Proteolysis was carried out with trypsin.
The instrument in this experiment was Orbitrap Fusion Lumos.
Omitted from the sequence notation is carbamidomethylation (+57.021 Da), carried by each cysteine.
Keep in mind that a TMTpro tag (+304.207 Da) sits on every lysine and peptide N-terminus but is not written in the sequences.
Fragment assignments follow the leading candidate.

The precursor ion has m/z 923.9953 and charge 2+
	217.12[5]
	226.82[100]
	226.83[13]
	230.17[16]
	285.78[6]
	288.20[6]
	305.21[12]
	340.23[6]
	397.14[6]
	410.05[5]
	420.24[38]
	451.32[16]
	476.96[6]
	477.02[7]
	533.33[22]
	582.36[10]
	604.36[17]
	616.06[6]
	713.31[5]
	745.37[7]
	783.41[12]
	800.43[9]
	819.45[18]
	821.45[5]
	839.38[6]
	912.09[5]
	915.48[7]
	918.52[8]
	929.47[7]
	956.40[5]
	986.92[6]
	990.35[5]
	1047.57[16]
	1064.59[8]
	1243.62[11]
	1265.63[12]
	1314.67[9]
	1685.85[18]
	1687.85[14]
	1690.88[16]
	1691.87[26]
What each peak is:
451.32 y(1) +K
582.36 y(2) +M
800.43 y(3) +W(diox)
929.47 y(4) +E
1243.62 y(7) +TNV
1314.67 y(8) +A
420.24 b(1) +D
533.33 b(2) +I
604.36 b(3) +A
819.45 b(5) +TN
918.52 b(6) +V
1047.57 b(7) +E
1265.63 b(8) +W(diox)
783.41 y(3)-NH3
915.48 precursor-NH3(2+)
305.21 tag ion
First choice: DIATNVEW(diox)MK (highly likely, 90%)
Mods: dioxidation on W8
Elemental formula: C69[13C]14H133N15[15N]4O25S
Monoisotopic mass: 1845.9792 Da
Precursor error: -1.7 ppm
Share of listed intensity explained: 42%
Neutral mass: 1845.976 Da
Residues whose order the peaks leave open: T4-N5